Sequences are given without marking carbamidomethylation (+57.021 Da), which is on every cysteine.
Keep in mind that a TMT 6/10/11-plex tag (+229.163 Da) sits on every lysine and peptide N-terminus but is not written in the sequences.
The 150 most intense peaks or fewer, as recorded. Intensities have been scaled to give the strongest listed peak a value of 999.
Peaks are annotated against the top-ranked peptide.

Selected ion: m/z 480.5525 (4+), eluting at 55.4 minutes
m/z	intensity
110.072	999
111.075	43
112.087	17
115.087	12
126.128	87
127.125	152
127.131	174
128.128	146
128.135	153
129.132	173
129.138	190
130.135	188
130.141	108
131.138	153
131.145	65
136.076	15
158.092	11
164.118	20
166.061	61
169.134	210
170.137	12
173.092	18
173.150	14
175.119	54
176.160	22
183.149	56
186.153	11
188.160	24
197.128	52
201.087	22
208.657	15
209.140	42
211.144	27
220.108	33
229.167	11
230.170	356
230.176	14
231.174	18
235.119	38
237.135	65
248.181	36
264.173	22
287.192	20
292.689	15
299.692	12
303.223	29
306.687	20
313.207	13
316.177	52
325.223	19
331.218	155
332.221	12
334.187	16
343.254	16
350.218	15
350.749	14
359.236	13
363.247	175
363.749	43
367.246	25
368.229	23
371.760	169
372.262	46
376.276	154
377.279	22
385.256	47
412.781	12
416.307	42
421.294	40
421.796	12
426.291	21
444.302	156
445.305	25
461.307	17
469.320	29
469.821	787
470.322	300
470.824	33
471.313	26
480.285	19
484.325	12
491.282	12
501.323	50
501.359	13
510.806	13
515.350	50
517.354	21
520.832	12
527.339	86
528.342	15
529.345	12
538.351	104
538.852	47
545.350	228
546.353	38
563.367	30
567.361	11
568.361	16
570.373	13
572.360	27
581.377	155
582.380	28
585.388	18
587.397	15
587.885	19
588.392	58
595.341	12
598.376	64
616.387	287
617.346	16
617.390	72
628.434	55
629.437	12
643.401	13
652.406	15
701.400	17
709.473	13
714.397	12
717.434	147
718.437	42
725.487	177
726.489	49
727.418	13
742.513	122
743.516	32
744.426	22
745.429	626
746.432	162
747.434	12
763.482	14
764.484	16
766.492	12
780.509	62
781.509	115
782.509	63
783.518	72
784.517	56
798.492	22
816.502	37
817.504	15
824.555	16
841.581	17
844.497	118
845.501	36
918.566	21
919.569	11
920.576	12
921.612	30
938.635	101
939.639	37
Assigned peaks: 376.276 y1 +K, 742.513 y4 +PLR, 371.760 y4^2, 841.581 y5 +V, 421.294 y5^2, 938.635 y6 +P, 469.821 y6^2, 538.351 y7^2 +H, 359.236 y7^3, 587.885 y8^2 +V, 652.406 y9^2 +E, 331.218 b1 +T, 444.302 b2 +I, 545.350 b3 +T, 616.387 b4 +A, 745.429 b5 +E, 844.497 b6 +V, 491.282 b7^2 +H, 515.350 y2-NH3, 628.434 y3-NH3, 725.487 y4-NH3, 363.247 y4-NH3^2, 824.555 y5-NH3, 412.781 y5-NH3^2, 921.612 y6-NH3, 461.307 y6-NH3^2, 643.401 y9-H2O^2, 426.291 b2-H2O, 527.339 b3-H2O, 598.376 b4-H2O, 727.418 b5-H2O, 303.223 a1, 416.307 a2, 517.354 a3, 588.392 a4, 717.434 a5, 816.502 a6, 169.134 int. PV-CO, 173.092 int. TA, 183.149 int. PL-CO, 197.128 int. PV, 201.087 int. AE, 209.140 int. VH-CO, 211.144 int. PL, 235.119 int. HP, 237.135 int. VH, 334.187 int. VHP, 367.246 int. PLR, 563.367 int. PVPLR, 110.072 imm. H, 112.087 imm. R-NH3, 230.170 cleaved tag, 126.128 tag reporter, 127.125 tag reporter, 127.131 tag reporter, 128.128 tag reporter, 128.135 tag reporter, 129.132 tag reporter, 129.138 tag reporter, 130.135 tag reporter, 130.141 tag reporter, 131.138 tag reporter, 131.145 tag reporter, 111.075 imm. H isotope, 170.137 int. PV-CO isotope, 231.174 cleaved tag isotope, 332.221 b1 isotope, 363.749 y4-NH3^2 isotope, 372.262 y4^2 isotope, 377.279 y1 isotope, 421.796 y5^2 isotope, 445.305 b2 isotope, 470.322 y6^2 isotope, 470.824 y6^2 2nd isotope, 528.342 b3-H2O isotope, 538.852 y7^2 isotope, 546.353 b3 isotope, 617.390 b4 isotope, 629.437 y3-NH3 isotope, 718.437 a5 isotope, 726.489 y4-NH3 isotope, 743.516 y4 isotope, 746.432 b5 isotope, 747.434 b5 2nd isotope, 817.504 a6 isotope, 845.501 b6 isotope, 939.639 y6 isotope
Sequence: TITAEVHPVPLRK
Reliability: very high, 99%
Monoisotopic mass: 1918.1770 Da
From protein: Harmonin (USH1C, Q9Y6N9)
Neutral mass: 1918.181 Da
Order taken from the database: P10-R12

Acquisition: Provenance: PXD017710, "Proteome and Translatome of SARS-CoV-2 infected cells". Sample: Homo sapiens. The sample: run type: fraction series; material: cells; fraction: 6. Enzymatic digestion was performed using trypsin. Note that the data were acquired on Q Exactive HF with HCD fragmentation.